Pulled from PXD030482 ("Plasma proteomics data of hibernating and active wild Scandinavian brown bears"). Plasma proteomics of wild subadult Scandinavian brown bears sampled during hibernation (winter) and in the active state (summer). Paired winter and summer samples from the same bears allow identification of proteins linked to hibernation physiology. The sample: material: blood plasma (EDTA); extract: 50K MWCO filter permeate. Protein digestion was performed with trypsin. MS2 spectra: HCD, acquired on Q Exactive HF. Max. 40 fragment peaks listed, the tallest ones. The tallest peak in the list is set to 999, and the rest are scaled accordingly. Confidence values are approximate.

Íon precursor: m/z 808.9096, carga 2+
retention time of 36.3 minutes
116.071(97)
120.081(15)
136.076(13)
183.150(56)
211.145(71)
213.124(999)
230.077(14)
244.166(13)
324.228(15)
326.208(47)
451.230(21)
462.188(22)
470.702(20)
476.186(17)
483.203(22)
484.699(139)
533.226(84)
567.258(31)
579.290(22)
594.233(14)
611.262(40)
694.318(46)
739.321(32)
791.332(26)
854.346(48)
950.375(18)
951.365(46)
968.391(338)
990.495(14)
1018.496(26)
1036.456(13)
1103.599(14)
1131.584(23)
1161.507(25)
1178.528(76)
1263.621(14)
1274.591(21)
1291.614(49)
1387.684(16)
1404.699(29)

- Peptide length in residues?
  Peptide length = 15 residues.

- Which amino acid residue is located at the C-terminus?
  Proline (P).

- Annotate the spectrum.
  116.07 y1 +P; 213.12 y2 +P; 326.21 y3 +L; 483.20 b5; 611.26 b6 +Q; 739.32 b7 +Q; 854.35 b8 +D; 968.39 b9 +N; 1178.53 b11 +PL; 1291.61 b12 +I; 1404.70 b13 +L; 594.23 b6-NH3; 950.38 b9-H2O; 951.37 b9-NH3; 1161.51 b11-NH3; 1274.59 b12-NH3; 1263.62 a12; 183.15 PL-CO internal; 211.15 PL internal; 230.08 DN internal; 324.23 PLI internal; 451.23 PGPAQ internal; 579.29 PGPAQQ internal

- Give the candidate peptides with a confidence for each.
  #1 C(+57.02)PGPAQQDNPLILPP, very strong

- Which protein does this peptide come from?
  Fetuin B (FETUB, A0A452RLE8, Ursus americanus), residues 372 to 386; it is shared, with other genes numbering 1.

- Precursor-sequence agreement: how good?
  Calc. m/z 808.9087, error +1.1 ppm.